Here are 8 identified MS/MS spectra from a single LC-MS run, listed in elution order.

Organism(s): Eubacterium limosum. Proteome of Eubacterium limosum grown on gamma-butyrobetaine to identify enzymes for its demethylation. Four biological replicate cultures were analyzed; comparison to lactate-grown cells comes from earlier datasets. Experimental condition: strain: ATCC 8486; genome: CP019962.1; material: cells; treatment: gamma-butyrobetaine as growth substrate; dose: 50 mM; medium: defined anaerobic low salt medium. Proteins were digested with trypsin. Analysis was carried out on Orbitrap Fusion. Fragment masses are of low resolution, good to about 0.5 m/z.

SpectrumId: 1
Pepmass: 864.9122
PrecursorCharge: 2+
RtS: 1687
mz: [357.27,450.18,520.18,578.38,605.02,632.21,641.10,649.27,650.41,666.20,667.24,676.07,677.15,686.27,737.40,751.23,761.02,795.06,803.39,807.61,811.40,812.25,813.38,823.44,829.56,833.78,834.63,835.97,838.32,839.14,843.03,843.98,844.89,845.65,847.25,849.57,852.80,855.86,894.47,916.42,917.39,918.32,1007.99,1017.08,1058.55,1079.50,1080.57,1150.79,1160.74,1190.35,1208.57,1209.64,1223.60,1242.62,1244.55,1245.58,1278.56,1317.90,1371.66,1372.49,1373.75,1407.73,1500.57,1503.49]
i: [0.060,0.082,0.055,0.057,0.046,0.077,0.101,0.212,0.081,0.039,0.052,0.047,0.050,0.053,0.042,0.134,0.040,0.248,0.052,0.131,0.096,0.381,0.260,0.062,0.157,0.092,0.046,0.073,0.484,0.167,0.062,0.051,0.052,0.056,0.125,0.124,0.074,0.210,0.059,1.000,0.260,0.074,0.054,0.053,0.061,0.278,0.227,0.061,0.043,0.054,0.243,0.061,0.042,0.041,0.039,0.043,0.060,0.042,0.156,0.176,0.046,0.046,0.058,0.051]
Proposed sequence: NLEYEYPQIQESSK with an M+1 precursor (0.99)
Modified residues: none | Bonds covered: 9 of 13
Ions assigned: 357.27: b3, 450.18: y4, 520.18: b4, 578.38: y5, 632.21: b5-NH3, 649.27: b5, 650.41: b5 13C, 686.27: y11++, 751.23: y12++, 807.61: y13++, 812.25: b6, 916.42: y8, 917.39: y8 13C, 1079.50: y9, 1080.57: y9 13C, 1208.57: y10, 1209.64: y10 13C, 1278.56: b10, 1371.66: y11, 1407.73: b11, 1500.57: y12

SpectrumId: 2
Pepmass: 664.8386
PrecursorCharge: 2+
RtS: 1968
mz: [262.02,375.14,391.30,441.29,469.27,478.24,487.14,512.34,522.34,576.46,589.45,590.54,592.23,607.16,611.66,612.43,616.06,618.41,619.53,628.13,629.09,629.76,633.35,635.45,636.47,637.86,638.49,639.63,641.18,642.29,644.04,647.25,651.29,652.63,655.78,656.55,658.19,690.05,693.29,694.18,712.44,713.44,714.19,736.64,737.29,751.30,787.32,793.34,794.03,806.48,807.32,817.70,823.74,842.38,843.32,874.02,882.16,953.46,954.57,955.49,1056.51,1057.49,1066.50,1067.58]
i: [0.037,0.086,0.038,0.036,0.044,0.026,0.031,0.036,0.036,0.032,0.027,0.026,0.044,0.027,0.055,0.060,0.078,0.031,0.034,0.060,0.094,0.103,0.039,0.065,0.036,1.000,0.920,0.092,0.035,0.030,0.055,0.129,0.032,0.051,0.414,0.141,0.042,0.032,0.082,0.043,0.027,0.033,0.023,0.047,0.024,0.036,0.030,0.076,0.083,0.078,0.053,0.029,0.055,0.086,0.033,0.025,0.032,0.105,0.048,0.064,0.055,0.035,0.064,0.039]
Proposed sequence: NFLFLTNSSER with an M+1 precursor (0.99)
Modified residues: none | Bonds covered: 7 of 10
Ions assigned: 262.02: b2, 375.14: b3, 391.30: y3, 478.24: y4, 522.34: b4, 592.23: y5, 618.41: b5-NH3, 635.45: b5, 636.47: b5 13C, 655.78: precursor-H2O++, 693.29: y6, 694.18: y6 13C, 806.48: y7, 953.46: y8, 954.57: y8 13C, 1066.50: y9, 1067.58: y9 13C

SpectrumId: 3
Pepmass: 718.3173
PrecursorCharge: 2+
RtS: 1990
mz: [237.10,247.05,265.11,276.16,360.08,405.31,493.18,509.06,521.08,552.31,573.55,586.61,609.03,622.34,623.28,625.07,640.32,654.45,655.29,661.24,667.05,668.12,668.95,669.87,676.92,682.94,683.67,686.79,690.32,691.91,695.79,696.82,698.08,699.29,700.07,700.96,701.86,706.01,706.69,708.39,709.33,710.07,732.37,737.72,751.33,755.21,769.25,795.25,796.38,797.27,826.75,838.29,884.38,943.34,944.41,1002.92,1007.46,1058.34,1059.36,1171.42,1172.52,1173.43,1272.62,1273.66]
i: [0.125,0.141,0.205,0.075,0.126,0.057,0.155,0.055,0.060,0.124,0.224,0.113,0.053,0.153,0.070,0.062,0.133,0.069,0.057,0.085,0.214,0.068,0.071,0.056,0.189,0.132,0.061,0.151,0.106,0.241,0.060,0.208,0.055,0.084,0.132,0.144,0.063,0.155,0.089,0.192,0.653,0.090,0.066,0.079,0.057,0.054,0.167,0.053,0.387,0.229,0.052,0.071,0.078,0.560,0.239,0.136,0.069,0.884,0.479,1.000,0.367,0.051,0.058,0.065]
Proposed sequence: YTIDFEDFEQ(deam)K (0.99)
Modified residues: deamidation on Q10 | Bonds covered: 8 of 10
Ions assigned: 237.10: a2, 247.05: b2-H2O, 265.11: b2, 276.16: y2, 360.08: b3-H2O, 405.31: y3, 493.18: b4, 552.31: y4, 640.32: b5, 709.33: precursor-H2O++, 751.33: b6-H2O, 769.25: b6, 796.38: y6, 797.27: y6 13C, 884.38: b7, 943.34: y7, 944.41: y7 13C, 1058.34: y8, 1059.36: y8 13C, 1171.42: y9, 1172.52: y9 13C

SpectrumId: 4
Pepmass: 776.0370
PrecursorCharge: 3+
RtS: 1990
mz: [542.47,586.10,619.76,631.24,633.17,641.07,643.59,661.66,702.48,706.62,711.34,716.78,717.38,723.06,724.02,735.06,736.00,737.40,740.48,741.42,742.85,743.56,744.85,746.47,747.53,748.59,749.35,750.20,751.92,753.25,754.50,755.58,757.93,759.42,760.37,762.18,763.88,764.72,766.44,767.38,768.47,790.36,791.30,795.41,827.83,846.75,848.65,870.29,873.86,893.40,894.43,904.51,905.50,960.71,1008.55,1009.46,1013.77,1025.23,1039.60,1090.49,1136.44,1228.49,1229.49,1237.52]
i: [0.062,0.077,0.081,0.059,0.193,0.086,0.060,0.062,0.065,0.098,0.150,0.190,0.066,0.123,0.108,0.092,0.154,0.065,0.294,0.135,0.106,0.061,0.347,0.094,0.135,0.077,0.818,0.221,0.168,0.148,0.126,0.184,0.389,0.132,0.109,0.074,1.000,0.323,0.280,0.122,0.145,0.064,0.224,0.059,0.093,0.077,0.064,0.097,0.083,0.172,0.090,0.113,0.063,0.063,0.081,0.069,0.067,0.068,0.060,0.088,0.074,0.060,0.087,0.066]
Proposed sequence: VISGGQTM(ox)NPSTQDFLDEIEK with an M+1 precursor (0.90)
Modified residues: oxidation on M8 | Bonds covered: 8 of 20
Ions assigned: 619.76: y10++, 633.17: y5, 711.34: y12++, 716.78: b14++, 746.47: y6, 768.47: y13++, 893.40: y7, 894.43: y7 13C, 904.51: b17++ or b9, 1008.55: y8, 1136.44: y9, 1237.52: y10

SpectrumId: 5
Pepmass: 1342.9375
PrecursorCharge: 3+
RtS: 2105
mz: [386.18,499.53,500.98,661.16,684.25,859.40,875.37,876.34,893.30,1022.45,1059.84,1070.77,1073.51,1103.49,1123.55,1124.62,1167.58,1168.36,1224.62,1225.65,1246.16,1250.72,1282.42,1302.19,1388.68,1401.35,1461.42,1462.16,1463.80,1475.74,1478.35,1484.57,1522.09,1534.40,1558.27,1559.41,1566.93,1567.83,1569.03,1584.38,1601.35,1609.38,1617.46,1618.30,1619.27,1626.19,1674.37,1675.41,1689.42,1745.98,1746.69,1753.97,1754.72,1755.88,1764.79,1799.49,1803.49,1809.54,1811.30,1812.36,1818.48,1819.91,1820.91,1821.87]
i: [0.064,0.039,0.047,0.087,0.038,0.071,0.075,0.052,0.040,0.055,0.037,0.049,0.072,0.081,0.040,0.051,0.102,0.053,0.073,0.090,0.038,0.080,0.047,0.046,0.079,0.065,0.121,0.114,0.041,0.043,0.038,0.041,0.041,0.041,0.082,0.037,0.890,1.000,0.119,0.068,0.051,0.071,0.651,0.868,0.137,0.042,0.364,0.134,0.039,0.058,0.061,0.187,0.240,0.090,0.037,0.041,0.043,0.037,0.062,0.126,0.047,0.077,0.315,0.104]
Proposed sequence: EFNQC(cam)ITPLTQEMVESYHEDDAYTTYTSTALPNR with an M+2 precursor (0.85); else EFNQC(cam)ITPLTQ(deam)EMVESYHEDDAYTTYTSTALPNR with an M+1 precursor (0.05)
The 1 Da shift has two readings: isotope or deamidation.
Modified residues: carbamidomethylation on C5 | Bonds covered: 13 of 33
Ions assigned, assuming the first: 386.18: y3, 661.16: b5-H2O, 859.40: y8, 875.37: b7-H2O, 893.30: b7, 1022.45: y9, 1059.84: y18++, 1103.49: b9, 1123.55: y10, 1167.58: y20++, 1224.62: y11, 1250.72: y32+++, 1401.35: b23++, 1461.42: y25++ or b12, 1566.93: y27++, 1617.46: y28++, 1753.97: y30++, 1754.72: b30-H2O++, 1811.30: b31-H2O++, 1820.91: b15, 1821.87: b15 13C

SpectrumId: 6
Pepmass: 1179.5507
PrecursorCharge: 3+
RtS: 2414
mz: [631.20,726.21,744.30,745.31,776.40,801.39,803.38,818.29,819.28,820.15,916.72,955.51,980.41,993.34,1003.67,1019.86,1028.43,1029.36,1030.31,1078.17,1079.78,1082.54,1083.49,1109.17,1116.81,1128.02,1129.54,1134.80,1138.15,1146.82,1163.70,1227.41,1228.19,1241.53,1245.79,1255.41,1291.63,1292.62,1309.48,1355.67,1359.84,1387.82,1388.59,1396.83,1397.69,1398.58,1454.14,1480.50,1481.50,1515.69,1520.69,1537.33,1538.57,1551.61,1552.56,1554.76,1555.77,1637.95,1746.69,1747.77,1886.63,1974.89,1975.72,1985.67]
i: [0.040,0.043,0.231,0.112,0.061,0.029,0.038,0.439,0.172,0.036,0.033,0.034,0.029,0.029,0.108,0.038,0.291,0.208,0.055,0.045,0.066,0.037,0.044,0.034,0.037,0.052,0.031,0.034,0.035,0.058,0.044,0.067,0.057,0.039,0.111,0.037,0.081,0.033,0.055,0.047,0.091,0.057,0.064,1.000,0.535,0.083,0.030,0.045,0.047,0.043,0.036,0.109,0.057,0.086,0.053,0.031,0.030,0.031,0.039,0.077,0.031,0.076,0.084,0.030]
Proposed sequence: ADIDSEIPIQVPFEEMAVASDSYPIPSDEDQK with an M+1 precursor (0.90)
Modified residues: none | Bonds covered: 9 of 31
Ions assigned: 631.20: b6, 726.21: b7-H2O, 744.30: b7, 745.31: b7 13C, 776.40: y14++, 818.29: y7, 819.28: y7 13C, 1028.43: y9, 1029.36: y9 13C, 1082.54: b10, 1227.41: y22++, 1245.79: b23-H2O++, 1291.63: y23++, 1359.84: b25++, 1396.83: y25++, 1480.50: y13, 1481.50: y13 13C, 1551.61: y14, 1552.56: y14 13C, 1554.76: b14, 1555.77: b14 13C

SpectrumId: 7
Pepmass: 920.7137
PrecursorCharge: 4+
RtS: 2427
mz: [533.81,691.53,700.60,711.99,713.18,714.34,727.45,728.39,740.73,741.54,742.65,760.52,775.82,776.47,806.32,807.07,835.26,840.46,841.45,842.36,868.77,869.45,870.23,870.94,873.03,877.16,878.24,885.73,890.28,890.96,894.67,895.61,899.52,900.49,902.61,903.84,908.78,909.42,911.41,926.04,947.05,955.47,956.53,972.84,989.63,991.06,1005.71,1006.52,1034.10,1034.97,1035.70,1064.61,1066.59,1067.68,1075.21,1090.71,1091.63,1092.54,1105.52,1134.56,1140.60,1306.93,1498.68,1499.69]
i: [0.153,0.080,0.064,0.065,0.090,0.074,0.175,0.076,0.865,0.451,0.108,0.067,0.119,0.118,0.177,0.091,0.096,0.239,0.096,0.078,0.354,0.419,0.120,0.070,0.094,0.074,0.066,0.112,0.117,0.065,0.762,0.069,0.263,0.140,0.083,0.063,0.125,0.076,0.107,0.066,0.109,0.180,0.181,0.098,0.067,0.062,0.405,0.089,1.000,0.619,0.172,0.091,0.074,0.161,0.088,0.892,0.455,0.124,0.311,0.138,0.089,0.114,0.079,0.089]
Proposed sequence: YYETGVELPVFTVIGC(cam)IGEAGEQVPEHQTVSLR with an M+2 precursor (0.90)
Modified residues: carbamidomethylation on C16 | Bonds covered: 12 of 32
Ions assigned: 533.81: y9++, 711.99: y12++, 713.18: b6, 727.45: y20+++, 760.52: y21+++, 775.82: y14++, 840.46: y7, 841.45: y7 13C, 868.77: y16++, 908.78: y25+++, 955.47: b8, 991.06: b18-H2O++, 1005.71: y18++, 1034.10: y19++, 1064.61: b19++, 1066.59: y9, 1075.21: y30+++, 1090.71: y20++, 1306.93: b24++, 1498.68: b13, 1499.69: b13 13C

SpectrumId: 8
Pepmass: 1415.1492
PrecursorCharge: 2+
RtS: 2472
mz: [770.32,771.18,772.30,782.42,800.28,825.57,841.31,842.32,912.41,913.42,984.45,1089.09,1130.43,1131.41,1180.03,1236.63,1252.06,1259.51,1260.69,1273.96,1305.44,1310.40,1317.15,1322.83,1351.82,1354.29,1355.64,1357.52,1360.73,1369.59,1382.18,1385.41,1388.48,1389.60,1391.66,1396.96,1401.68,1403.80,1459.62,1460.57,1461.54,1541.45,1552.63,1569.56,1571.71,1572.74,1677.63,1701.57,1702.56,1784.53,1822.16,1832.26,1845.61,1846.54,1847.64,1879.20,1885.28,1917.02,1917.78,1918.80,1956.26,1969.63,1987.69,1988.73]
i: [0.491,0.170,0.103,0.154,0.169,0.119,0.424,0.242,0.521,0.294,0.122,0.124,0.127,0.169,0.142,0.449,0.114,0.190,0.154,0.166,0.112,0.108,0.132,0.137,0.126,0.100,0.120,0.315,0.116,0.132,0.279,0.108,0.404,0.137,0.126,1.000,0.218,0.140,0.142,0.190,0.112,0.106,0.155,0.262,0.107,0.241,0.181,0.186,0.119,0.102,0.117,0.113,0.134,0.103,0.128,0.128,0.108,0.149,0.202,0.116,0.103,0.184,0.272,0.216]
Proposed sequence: N(deam)GAIIC(cam)VAPTEEIAEEFAAAC(cam)AYSNR with an M+1 precursor (0.90)
Modified residues: deamidation on N1, carbamidomethylation on C6 and carbamidomethylation on C21 | Bonds covered: 14 of 25
Ions assigned: 770.32: y6, 771.18: y6 13C, 782.42: b8-H2O, 800.28: b8, 841.31: y7, 842.32: y7 13C, 912.41: y8, 913.42: y8 13C, 1130.43: y10, 1180.03: y21++, 1236.63: y22++, 1259.51: y11, 1260.69: y11 13C, 1357.52: y25++, 1369.59: b13, 1388.48: y12, 1389.60: y12 13C, 1459.62: y13, 1552.63: b15-NH3, 1569.56: b15, 1572.74: y14, 1701.57: y15, 1702.56: y15 13C, 1845.61: b17, 1846.54: b17 13C, 1917.02: b18, 1987.69: b19, 1988.73: b19 13C